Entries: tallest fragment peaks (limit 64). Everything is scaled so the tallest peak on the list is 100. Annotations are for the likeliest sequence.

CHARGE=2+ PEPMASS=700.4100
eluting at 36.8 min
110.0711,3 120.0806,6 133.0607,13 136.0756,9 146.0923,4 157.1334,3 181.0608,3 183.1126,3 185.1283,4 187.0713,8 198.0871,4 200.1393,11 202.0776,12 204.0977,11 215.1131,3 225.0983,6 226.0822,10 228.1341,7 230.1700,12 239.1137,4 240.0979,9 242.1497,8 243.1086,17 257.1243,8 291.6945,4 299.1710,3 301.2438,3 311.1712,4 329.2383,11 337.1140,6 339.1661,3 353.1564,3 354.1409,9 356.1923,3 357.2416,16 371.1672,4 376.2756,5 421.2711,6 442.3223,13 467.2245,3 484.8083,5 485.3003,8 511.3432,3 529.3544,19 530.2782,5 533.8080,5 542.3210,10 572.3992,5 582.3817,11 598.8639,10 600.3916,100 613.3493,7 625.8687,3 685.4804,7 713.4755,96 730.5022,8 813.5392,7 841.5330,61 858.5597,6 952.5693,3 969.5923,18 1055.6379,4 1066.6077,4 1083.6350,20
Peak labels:
133.0607 → y1 +N
204.0977 → y2 +A
329.2383 → b1 +[TMT6plex]-V
442.3223 → b2 +L
529.3544 → b3 +S
600.3916 → b4 +A
713.4755 → b5 +L
841.5330 → b6 +Q
969.5923 → b7 +Q
1083.6350 → b8 +N
187.0713 → y2-17
299.1710 → y3-18
511.3432 → b3-18
582.3817 → b4-18
952.5693 → b7-17
1066.6077 → b8-17
301.2438 → a1
572.3992 → a4
685.4804 → a5
813.5392 → a6
1055.6379 → a8
157.1334 → int AL-28
185.1283 → int AL
200.1393 → int NI-28
215.1131 → int QN-28
228.1341 → int NI
242.1497 → int LQ
243.1086 → int QN
257.1243 → int QQ
356.1923 → int QNI
371.1672 → int QQN
230.1700 → intact tag
Ranking:
#1 [TMT6plex]-VLSALQQNIAN	almost certain, 99%
Theoretical neutral mass: 1398.8034 Da
Precursor mass error: +1.5 ppm
Bonds covered: 10 of 10
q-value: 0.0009
Precursor neutral mass: 1398.805 Da
Order taken from the database: none

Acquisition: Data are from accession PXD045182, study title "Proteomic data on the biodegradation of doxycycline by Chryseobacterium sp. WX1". The biological source of the sample is Chryseobacterium sp. P567. The sample: strain: WX1; material: cells; time: 24 h; medium: doxycycline degradation medium. Protease: trypsin. The instrument in this experiment was Orbitrap Exploris 480; ions were fragmented by HCD.